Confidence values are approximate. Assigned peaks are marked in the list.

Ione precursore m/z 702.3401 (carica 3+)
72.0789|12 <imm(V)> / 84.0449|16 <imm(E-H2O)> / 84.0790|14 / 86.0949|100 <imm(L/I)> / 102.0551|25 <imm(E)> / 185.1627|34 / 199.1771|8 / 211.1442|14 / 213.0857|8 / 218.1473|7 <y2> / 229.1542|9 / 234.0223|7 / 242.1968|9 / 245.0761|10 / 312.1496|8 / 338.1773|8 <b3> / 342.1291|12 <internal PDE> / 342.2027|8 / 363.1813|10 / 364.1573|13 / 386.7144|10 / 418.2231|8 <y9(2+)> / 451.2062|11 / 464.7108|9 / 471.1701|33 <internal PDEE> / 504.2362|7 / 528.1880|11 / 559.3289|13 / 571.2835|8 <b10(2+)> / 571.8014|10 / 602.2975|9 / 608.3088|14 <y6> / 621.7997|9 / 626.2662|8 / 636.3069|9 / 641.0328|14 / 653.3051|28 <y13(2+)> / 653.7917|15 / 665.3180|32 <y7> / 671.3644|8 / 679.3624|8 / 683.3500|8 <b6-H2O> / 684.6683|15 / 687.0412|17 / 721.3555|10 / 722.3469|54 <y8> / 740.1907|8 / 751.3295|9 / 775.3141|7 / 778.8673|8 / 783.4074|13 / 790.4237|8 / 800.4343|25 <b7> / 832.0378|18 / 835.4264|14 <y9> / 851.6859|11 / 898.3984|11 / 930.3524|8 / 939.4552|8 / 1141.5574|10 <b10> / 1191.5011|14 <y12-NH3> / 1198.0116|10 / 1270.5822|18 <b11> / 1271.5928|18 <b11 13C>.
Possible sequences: {"TVHLSYVPDEEIGGFDGAAK": "very likely"}
Modified residues: none | Calculated mass: 2104.0113 Da | Mass error: -6.1 ppm | Explained intensity: 50% | Protein: Peptidase M20 dimerisation domain-containing protein (L484_020178, W9QVS6) | Precursor neutral mass: 2103.998 Da

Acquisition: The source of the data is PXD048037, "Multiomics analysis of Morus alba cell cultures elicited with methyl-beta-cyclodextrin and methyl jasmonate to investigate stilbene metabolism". Sample organism: Morus alba. The sample: material: suspension culture cells; extract: total protein, phenol extraction, tryptic digest; time: 24 h. Cleavage enzyme: trypsin. Instrument: 6550 iFunnel Q-TOF LC/MS; fragmentation: CID.